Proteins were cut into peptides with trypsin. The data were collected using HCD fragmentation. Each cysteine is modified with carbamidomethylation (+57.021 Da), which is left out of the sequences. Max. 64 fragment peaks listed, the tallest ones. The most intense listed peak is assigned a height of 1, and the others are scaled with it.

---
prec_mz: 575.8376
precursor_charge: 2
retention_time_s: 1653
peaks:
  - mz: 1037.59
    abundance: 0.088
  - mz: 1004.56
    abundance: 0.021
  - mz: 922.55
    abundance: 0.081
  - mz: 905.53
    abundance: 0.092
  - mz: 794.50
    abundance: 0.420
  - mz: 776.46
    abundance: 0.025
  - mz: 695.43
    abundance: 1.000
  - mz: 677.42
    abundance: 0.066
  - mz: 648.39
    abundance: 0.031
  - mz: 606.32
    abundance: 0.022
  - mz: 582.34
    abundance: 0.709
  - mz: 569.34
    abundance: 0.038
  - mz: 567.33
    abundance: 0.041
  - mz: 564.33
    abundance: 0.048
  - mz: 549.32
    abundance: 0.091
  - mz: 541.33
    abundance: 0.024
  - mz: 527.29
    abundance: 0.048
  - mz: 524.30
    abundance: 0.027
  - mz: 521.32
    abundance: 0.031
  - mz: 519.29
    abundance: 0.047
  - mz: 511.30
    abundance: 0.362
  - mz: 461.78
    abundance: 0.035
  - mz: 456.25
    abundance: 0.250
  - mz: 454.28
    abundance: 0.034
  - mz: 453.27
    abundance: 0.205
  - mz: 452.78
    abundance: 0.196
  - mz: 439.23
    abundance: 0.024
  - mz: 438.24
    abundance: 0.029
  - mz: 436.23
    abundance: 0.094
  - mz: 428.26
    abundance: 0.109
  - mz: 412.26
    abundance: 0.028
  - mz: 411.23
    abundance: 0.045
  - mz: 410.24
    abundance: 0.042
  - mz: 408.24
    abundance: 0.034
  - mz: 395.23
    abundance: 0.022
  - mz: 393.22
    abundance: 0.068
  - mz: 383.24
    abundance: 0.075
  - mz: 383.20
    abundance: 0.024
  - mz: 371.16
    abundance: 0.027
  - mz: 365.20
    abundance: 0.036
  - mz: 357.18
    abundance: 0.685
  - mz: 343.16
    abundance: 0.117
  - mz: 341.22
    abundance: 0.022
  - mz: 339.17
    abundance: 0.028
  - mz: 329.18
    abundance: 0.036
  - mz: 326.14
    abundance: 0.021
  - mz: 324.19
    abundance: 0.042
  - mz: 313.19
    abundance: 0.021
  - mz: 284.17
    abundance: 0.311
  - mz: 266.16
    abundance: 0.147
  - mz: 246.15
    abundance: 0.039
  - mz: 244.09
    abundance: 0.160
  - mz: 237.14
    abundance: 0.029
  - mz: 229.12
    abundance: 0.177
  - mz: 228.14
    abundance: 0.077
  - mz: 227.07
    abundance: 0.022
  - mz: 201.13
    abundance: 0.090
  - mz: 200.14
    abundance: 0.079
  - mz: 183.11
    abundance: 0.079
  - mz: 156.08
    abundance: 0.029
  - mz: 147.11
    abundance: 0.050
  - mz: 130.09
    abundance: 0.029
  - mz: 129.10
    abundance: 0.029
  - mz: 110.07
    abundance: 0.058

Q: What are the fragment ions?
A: 147.11: y1 +K; 284.17: y2 +H; 383.24: y3 +V; 454.28: y4 +A; 511.30: y5 +G; 582.34: y6 +A; 695.43: y7 +I; 794.50: y8 +V; 922.55: y9 +Q; 461.78: y9^2; 1037.59: y10 +D; 519.29: y10^2; 229.12: b2 +LD; 357.18: b3 +Q; 456.25: b4 +V; 569.34: b5 +I; 1004.56: b10; 129.10: y1-H2O; 130.09: y1-NH3; 266.16: y2-H2O; 905.53: y9-NH3; 453.27: y9-NH3^2; 339.17: b3-H2O; 438.24: b4-H2O; 439.23: b4-NH3; 201.13: a2; 329.18: a3; 428.26: a4; 200.14: internal QV-CO; 228.14: internal QV; 237.14: internal VH; 244.09: internal DQ; 313.19: internal IAGA; 341.22: internal QVI; 343.16: internal DQV; 365.20: internal GAVH; 412.26: internal QVIA; 110.07: imm H

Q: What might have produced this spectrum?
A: LDQVIAGAVHK (99%)